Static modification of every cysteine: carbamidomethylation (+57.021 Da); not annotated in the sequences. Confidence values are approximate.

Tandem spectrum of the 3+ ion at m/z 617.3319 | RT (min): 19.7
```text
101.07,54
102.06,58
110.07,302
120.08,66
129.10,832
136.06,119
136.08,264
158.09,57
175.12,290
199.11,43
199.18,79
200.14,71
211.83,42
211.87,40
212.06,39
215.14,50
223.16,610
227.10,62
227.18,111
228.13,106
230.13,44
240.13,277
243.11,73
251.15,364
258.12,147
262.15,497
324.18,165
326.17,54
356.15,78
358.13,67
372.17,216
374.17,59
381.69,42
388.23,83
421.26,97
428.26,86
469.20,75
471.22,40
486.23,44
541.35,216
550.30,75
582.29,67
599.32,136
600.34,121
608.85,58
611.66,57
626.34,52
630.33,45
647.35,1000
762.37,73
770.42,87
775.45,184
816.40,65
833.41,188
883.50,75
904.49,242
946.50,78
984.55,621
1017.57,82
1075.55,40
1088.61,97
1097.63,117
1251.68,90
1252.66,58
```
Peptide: KDNQIYAIEKPEVFR
Probability correct: 99%
Mods: none | Calculated mass: 1848.9734 Da | Error: +0.3 ppm | Explained intensity: 41% | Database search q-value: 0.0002 | Organism: Saccharomyces cerevisiae | Precursor neutral mass: 1848.974 Da
Assignments: 175.12 -> y1, 421.26 -> y3, 550.30 -> y4, 647.35 -> y5, 324.18 -> y5++, 775.45 -> y6, 388.23 -> y6++, 904.49 -> y7, 1017.57 -> y8, 1088.61 -> y9, 1251.68 -> y10, 626.34 -> y10++, 486.23 -> b4, 599.32 -> b5, 762.37 -> b6, 381.69 -> b6++, 833.41 -> b7, 946.50 -> b8, 1075.55 -> b9, 158.09 -> y1-NH3, 630.33 -> y5-NH3, 227.10 -> b2-NH3, 469.20 -> b4-NH3, 582.29 -> b5-NH3, 816.40 -> b7-NH3, 611.66 -> prec-NH3+++, 326.17 -> PEV internal, 471.22 -> DNQI internal, 101.07 -> imm(Q), 102.06 -> imm(E), 120.08 -> imm(F), 136.08 -> imm(Y)

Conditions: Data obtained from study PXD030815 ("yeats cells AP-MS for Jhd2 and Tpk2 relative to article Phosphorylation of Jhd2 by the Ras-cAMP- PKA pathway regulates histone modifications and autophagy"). The sample is from Saccharomyces cerevisiae. Sample conditions: material: affinity-purified protein complexes from cell lysate; medium: YPD rich medium; time: grown to OD600 1.0; extract: anti-FLAG or IgG bead affinity purification, on-bead trypsin digest. The protease used was trypsin. Instrument used: Q Exactive HF. Fragmentation used: HCD.